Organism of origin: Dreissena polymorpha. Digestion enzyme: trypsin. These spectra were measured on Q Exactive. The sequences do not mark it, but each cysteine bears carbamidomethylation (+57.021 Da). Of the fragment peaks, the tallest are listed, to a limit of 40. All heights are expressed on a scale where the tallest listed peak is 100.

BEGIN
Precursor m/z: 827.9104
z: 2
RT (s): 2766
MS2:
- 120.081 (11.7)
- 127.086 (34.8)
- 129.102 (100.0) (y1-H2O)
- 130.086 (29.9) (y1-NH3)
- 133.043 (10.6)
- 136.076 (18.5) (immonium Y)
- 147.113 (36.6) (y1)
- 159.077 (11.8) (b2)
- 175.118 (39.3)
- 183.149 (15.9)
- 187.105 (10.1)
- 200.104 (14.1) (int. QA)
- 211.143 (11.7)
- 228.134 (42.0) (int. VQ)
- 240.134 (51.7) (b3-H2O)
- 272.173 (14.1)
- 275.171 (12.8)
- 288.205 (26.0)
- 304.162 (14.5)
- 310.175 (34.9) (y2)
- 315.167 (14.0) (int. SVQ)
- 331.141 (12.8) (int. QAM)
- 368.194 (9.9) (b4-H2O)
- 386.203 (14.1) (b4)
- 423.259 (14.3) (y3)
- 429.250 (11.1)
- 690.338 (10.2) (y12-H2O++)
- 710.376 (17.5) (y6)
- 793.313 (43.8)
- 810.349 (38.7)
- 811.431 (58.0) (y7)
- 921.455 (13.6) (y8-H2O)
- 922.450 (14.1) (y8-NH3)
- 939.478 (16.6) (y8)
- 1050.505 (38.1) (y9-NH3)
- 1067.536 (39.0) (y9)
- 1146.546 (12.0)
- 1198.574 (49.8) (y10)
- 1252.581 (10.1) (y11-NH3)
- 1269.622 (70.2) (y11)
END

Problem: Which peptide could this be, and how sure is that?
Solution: ASVQAMQQTSAEIYK 99%

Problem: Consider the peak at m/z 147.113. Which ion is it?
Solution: m/z 147.113 is due to y1, that is, the last residue (K), charge 1+.